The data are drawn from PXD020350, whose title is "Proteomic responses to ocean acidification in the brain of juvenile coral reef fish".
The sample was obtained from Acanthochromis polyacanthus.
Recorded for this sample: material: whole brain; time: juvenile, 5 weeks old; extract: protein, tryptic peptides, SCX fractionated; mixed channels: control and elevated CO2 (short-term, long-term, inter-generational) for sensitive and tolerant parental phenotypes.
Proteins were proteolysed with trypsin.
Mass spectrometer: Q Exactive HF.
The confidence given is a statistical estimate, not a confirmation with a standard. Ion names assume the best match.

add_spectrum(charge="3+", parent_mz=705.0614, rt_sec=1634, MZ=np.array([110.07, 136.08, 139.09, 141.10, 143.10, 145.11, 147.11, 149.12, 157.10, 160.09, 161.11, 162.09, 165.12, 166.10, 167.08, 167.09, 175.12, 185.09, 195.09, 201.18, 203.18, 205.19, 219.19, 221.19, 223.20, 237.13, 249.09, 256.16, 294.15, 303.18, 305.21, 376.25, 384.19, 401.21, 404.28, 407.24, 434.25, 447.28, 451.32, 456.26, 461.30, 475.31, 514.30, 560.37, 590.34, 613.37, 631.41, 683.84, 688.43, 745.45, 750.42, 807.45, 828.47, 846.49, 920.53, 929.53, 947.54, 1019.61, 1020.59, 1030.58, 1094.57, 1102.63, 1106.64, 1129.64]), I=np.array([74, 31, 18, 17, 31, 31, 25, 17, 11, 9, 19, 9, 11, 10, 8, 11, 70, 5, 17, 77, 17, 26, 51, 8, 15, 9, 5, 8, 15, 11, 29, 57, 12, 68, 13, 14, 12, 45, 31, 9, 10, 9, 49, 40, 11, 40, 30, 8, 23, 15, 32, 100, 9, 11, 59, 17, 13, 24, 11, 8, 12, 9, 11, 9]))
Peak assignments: 110.07 -> imm. H, 167.09 -> int(GH-CO), 175.12 -> y1, 195.09 -> int(GH), 237.13 -> int(HV), 249.09 -> int(TM[Oxidation]), 256.16 -> int(ALA), 294.15 -> int(GHV), 305.21 -> intact tag, 376.25 -> b1, 384.19 -> y3-NH3, 401.21 -> y3, 407.24 -> int(VIGH), 447.28 -> b2, 514.30 -> y4, 560.37 -> b3, 613.37 -> y5, 631.41 -> b4, 688.43 -> b5, 745.45 -> b6, 750.42 -> y6, 807.45 -> y7, 828.47 -> b7-H2O, 846.49 -> b7, 920.53 -> y8, 929.53 -> b8-H2O, 947.54 -> b8, 1019.61 -> y9, 1030.58 -> b9-CH4SO, 1094.57 -> b9, 1102.63 -> y10-CH4SO
Best candidate: [iTRAQ8plex]-AALAGGTTM[Oxidation]VIGHVLPER, 0.99
Modified residues: an iTRAQ 8-plex tag on the N-terminus and oxidation on M9 | Chemical formula: C85[13C]7H157N26[15N]O27S | Monoisotopic mass: 2112.1668 Da | Precursor error: -2.1 ppm | Explained intensity: 61% | Bond coverage: 16 of 17 | Precursor neutral mass: 2112.162 Da | Order not shown by the fragments: P16-E17